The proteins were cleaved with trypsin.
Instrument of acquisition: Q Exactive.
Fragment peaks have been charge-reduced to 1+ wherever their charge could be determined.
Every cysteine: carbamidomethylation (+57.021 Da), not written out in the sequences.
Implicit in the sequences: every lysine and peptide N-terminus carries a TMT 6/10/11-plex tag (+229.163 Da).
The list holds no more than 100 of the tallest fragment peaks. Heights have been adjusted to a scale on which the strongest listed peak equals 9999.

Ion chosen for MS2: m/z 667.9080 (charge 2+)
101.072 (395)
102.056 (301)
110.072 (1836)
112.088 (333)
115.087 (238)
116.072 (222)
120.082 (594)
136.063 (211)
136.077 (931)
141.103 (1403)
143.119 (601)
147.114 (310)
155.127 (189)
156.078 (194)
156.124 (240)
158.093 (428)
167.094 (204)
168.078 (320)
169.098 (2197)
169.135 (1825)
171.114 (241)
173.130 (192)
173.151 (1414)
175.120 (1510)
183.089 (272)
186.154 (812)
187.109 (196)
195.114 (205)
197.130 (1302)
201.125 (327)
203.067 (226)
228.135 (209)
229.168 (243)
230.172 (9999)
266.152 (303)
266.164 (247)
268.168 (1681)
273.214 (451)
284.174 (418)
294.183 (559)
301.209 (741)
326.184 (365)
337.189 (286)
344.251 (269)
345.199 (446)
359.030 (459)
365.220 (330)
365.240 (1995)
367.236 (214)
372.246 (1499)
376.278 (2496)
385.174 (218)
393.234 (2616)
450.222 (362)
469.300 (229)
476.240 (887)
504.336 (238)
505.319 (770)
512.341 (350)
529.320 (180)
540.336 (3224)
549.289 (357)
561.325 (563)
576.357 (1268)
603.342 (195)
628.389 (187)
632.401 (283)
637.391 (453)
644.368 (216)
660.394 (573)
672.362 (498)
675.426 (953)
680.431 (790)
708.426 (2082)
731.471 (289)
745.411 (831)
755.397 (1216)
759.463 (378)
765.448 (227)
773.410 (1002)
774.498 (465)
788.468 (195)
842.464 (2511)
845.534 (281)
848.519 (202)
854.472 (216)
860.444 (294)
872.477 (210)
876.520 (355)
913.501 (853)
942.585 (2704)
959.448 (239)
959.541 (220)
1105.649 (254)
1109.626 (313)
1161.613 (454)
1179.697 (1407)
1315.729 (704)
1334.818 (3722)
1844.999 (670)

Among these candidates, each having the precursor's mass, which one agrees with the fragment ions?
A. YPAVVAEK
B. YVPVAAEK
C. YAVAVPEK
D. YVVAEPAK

Best fit: A

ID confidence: confident
Explained peaks:
| m/z | ion |
|---|---|
| 230.172 | cleaved tag |
| 1334.818 | p |
| 942.585 | y7 |
| 393.234 | b1 |
| 376.278 | y1 |
| 365.240 | a1 |
| 268.168 | internal PAV |
| 576.357 | y3 |
| 675.426 | y4 |
| 136.077 | immonium Y |
| 505.319 | y2 |
| 660.394 | b4 |
| 561.325 | b3 |
| 774.498 | y5 |
| 759.463 | b5 |
| 102.056 | immonium E |
| 731.471 | a5 |
| 632.401 | a4 |
| 845.534 | y6 |
| 959.541 | b7 |
| 367.236 | internal PAVV |